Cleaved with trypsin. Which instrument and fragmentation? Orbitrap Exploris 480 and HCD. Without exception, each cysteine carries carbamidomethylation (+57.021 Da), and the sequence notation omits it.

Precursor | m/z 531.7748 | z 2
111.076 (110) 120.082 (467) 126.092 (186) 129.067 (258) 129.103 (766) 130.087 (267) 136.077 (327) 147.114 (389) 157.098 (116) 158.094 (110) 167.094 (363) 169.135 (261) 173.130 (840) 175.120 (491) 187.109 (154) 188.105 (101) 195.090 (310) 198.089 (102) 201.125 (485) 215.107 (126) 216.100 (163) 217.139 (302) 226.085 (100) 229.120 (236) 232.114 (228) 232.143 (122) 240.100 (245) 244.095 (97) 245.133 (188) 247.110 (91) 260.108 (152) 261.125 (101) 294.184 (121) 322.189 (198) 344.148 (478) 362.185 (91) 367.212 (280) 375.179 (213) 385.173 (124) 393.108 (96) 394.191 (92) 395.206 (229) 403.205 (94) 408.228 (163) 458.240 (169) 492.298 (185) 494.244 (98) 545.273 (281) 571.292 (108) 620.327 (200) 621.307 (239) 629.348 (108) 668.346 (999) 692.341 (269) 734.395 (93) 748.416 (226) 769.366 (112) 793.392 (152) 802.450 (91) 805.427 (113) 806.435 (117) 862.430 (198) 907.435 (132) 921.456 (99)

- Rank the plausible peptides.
  SLGHPYNFK [confident]

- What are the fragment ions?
  668.35 y5+ | 173.13 a2+ | 129.10 y1-H2O+ | 201.13 b2+ | 120.08 Imm-F | 147.11 y1+ | 136.08 Imm-Y | 367.21 a4+ | 130.09 y1-NH3+ | 395.21 b4+ | 862.43 y7+ | 408.23 y3+ | 294.18 y2+ | 769.37 b7+ | 571.29 y4+ | 403.21 y6++